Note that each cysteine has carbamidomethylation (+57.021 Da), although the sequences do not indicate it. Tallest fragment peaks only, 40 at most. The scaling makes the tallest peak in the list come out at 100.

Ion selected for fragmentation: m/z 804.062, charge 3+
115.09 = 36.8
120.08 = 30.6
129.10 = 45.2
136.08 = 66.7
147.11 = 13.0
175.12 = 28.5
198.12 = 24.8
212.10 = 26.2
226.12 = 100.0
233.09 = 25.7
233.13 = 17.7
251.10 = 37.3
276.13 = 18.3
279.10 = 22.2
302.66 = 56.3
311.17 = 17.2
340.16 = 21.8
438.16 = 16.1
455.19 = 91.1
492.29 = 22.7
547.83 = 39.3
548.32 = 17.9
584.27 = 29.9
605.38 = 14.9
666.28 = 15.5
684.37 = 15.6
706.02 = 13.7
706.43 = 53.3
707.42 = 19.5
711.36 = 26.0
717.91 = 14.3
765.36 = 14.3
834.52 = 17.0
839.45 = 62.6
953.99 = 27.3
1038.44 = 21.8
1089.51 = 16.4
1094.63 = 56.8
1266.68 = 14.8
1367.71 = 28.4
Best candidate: YDPQNDPNVTGDPYKTLFVAR (prob. 99%)
Elemental formula: C108H160N28O35
Theoretical neutral mass: 2409.1601 Da
Matched intensity: 72%
Cleavages seen: 11 of 20
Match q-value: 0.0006
Source protein: RRM domain-containing protein (LOC100822879, I1I596)
Protein positions: 124-144
Taxon: Brachypodium distachyon
Observed mass: 2409.164 Da
Order taken from the database: Y1-D2, P3-Q4, N5-D6, P7-V9, G11-D12, P13-Y14, F18-A20
Annotation:
120.08  F immonium
136.08  Y immonium
175.12  y1
198.12  internal PQ-CO
212.10  internal PN
226.12  internal PQ
251.10  a2
279.10  b2
311.17  internal PNV
340.16  internal PQN
455.19  internal DPQN
492.29  y4
547.83  y9^2
584.27  internal PNVTGD
605.38  y5
666.28  internal PQNDPN
684.37  y12^2
706.43  y6
711.36  y19^3
834.52  y7
839.45  y15^2
953.99  y17^2
1094.63  y9
1266.68  y11
1367.71  y12

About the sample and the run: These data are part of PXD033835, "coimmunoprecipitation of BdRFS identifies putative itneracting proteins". Organism: Brachypodium distachyon. Recorded for this sample: material: leaf; health: healthy; extract: co-immunoprecipitation eluate, in-gel trypsin digest. Digestion of the proteins employed trypsin. Fragmentation by HCD; spectra measured on Q Exactive HF.